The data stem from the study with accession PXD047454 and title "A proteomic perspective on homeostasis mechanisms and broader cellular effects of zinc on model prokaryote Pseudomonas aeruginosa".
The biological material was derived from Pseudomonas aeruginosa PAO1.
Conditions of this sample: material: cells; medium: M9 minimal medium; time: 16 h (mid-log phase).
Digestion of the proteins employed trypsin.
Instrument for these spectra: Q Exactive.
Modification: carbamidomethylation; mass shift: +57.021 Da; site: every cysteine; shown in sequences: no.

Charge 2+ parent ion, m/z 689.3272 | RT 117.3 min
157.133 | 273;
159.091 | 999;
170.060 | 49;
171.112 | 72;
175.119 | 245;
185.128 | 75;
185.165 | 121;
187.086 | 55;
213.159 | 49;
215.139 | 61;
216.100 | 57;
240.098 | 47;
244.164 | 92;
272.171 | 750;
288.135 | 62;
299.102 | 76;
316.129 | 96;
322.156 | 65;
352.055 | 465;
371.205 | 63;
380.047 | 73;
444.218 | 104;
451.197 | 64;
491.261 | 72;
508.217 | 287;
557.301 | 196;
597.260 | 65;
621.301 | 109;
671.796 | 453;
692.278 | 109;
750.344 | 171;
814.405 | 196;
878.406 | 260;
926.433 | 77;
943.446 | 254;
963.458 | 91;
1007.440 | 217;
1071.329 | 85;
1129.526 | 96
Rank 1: ALWEQELGEM(+15.99)R - near certain, 99%
Modified residues: oxidation on M10 | Elemental formula: C59H92N16O20S | Precursor error: +0.3 ppm | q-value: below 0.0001 | Taxon: Pseudomonas aeruginosa
Fragment matches:
ion	m/z
imm(W)	159.091
y4	508.217
a2	157.133
y7	878.406
y8-CH4SO	943.446
y1	175.119
y8	1007.440
y5-CH4SO	557.301
y7-CH4SO	814.405
y6	750.344
y5	621.301
y4-CH4SO	444.218
WE internal	316.129
y9-CH4SO	1129.526
b2	185.128
LG internal	171.112
y2	322.156
y9 2+	597.260
y3	451.197
b3	371.205
WE-CO internal	288.135